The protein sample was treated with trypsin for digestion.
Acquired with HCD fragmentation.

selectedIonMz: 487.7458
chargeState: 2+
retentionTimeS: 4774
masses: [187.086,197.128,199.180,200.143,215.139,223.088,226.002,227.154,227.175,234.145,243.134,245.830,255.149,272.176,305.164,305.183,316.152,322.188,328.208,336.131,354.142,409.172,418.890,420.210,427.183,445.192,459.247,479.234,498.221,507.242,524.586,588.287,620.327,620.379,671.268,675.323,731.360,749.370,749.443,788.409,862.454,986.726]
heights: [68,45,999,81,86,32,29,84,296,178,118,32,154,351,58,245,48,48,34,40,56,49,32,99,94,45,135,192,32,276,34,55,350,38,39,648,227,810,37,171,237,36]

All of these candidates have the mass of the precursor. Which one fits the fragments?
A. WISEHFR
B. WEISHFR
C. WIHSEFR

Result: A, WISEHFR.

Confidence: secure
Interpreted peaks: 675.32 -> y(5), 272.18 -> a(2), 479.23 -> precursor-NH3++, 788.41 -> y(6), 459.25 -> y(3), 305.16 -> y(2)-NH3, 354.14 -> internal SEH, 588.29 -> y(4), 322.19 -> y(2), 336.13 -> internal SEH-H2O
Further peaks fit a co-eluting peptide: LLELSDASK, 2+, precursor 488.27. Ions: 227.18 -> b(2), 234.15 -> y(2), 305.18 -> y(3), 420.21 -> y(4), 507.24 -> y(5), 620.33 -> y(6), 749.37 -> y(7), 862.45 -> y(8)